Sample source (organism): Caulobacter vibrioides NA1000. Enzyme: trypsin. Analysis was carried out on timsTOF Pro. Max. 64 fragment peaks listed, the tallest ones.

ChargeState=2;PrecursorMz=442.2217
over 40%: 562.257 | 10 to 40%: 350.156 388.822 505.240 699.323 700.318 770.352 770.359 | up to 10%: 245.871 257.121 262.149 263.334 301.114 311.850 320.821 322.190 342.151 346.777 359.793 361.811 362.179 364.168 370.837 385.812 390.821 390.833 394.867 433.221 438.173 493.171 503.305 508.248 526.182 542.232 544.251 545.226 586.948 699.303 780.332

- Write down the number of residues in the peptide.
  8 residues in total.

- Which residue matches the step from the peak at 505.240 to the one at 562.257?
  The spacing comes out at 57.017. That corresponds to glycine (G), residue mass 57.021.

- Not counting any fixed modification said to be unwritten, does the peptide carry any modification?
  No modifications to list.

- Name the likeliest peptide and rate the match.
  1. LAHGQDSR (99%)

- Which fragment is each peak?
  262.149 [y2] | 505.240 [y4] | 562.257 [y5] | 699.323 [y6] | 350.156 [y6++] | 770.352 [y7] | 322.190 [b3] | 544.251 [y5-H2O] | 545.226 [y5-NH3] | 433.221 [p-H2O++] | 301.114 [GQD internal] | 438.173 [HGQD internal]

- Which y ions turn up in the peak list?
  y2, y4, y5, y6 and y7.

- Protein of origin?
  DNA polymerase IV (dinB, Q9A5I1), residues 243 to 250.

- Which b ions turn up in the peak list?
  b3.